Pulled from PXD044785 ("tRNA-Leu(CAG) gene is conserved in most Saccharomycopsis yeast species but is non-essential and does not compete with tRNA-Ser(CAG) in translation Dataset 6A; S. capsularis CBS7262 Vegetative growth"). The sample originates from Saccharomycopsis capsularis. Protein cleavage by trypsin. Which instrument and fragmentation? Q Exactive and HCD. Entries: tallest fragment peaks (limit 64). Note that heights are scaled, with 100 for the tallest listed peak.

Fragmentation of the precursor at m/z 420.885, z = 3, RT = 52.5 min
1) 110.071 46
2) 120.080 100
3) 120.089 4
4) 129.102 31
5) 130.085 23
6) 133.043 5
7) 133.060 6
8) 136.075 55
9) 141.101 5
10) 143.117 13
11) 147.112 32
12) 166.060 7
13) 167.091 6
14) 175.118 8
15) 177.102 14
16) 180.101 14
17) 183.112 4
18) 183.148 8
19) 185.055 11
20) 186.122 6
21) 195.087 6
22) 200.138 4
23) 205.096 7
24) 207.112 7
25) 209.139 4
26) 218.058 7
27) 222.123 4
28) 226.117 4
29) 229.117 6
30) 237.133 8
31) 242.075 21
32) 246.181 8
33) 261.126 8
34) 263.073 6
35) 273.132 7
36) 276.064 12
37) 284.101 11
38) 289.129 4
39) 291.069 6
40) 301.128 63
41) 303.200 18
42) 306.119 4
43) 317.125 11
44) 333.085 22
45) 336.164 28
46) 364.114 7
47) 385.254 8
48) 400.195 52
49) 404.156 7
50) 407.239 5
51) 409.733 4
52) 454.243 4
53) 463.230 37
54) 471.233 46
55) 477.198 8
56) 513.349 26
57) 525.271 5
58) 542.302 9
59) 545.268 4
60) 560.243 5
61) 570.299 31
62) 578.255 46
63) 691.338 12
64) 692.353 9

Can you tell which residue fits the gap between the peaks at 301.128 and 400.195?
The gap comes to 99.067. The residue that fits is valine (V), residue mass 99.068.

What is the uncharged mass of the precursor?
1259.633 Da, where the mass equals 3 times (m/z − 1.00728).

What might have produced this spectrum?
1. YHVAVIDC[+57.0215]GVK 99%

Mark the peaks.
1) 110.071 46 Imm-H
2) 120.080 100 unknown
3) 120.089 4 unknown
4) 129.102 31 y1-H2O
5) 130.085 23 y1-NH3
6) 133.043 5 Imm-C(cam)
7) 133.060 6 unknown
8) 136.075 55 Imm-Y
9) 141.101 5 unknown
10) 143.117 13 unknown
11) 147.112 32 y1
12) 166.060 7 unknown
13) 167.091 6 unknown
14) 175.118 8 unknown
15) 177.102 14 unknown
16) 180.101 14 unknown
17) 183.112 4 unknown
18) 183.148 8 unknown
19) 185.055 11 unknown
20) 186.122 6 unknown
21) 195.087 6 unknown
22) 200.138 4 unknown
23) 205.096 7 unknown
24) 207.112 7 unknown
25) 209.139 4 internal HV-CO
26) 218.058 7 internal C[+57.0215]G
27) 222.123 4 unknown
28) 226.117 4 unknown
29) 229.117 6 internal ID
30) 237.133 8 internal HV
31) 242.075 21 unknown
32) 246.181 8 y2
33) 261.126 8 unknown
34) 263.073 6 unknown
35) 273.132 7 a2
36) 276.064 12 internal DC[+57.0215]
37) 284.101 11 unknown
38) 289.129 4 unknown
39) 291.069 6 unknown
40) 301.128 63 b2
41) 303.200 18 y3
42) 306.119 4 unknown
43) 317.125 11 internal C[+57.0215]GV
44) 333.085 22 internal DC[+57.0215]G
45) 336.164 28 unknown
46) 364.114 7 unknown
47) 385.254 8 unknown
48) 400.195 52 b3
49) 404.156 7 unknown
50) 407.239 5 internal HVAV
51) 409.733 4 unknown
52) 454.243 4 unknown
53) 463.230 37 y4
54) 471.233 46 b4
55) 477.198 8 unknown
56) 513.349 26 unknown
57) 525.271 5 unknown
58) 542.302 9 a5
59) 545.268 4 unknown
60) 560.243 5 y5-H2O
61) 570.299 31 b5
62) 578.255 46 y5
63) 691.338 12 y6
64) 692.353 9 unknown

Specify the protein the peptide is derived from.
Carbamoyl phosphate synthase arginine-specific small chain (DASC09_001260, A0AAV5QDS2, Saccharomycopsis crataegensis), residues 216 to 226.